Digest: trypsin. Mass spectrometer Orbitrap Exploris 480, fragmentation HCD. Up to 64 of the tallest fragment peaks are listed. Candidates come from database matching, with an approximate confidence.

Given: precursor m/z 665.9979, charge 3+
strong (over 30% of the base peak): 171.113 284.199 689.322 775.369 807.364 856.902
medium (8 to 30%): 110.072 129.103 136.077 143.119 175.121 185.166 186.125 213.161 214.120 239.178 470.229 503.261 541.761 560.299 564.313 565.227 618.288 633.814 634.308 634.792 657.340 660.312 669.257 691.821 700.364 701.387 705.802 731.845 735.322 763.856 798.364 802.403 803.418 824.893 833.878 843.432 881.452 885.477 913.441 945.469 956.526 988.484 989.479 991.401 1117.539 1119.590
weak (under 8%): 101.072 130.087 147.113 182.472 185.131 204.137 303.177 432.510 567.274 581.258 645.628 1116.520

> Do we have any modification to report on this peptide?
Yes. To be listed: oxidation on M14.

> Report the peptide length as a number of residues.
It contains 21 residues.

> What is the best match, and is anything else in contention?
1. VALVSGGGSGHEPM(ox)HGGFVGK - 0.99

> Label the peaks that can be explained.
147.11 y(1) +K
204.14 y(2) +G
564.31 y(6)
701.39 y(7) +H
945.47 y(9) +PM(ox)
634.79 y(12)(2+) +GHE
735.32 y(15)(2+) +GGS
763.86 y(16)(2+) +G
807.36 y(17)(2+) +S
856.90 y(18)(2+) +V
913.44 y(19)(2+) +L
171.11 b(2) +VA
284.20 b(3) +L
129.10 y(1)-18
130.09 y(1)-17
186.13 y(2)-18
731.85 y(16)-64(2+)
775.37 y(17)-64(2+)
798.36 y(17)-18(2+)
143.12 a(2)
660.31 precursor-17(3+)
185.13 AL internal
185.17 LV-28 internal
213.16 LV internal
110.07 imm(H)

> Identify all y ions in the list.
y1, y2, y6, y7, y9, y12, y15, y16, y17, y18 and y19.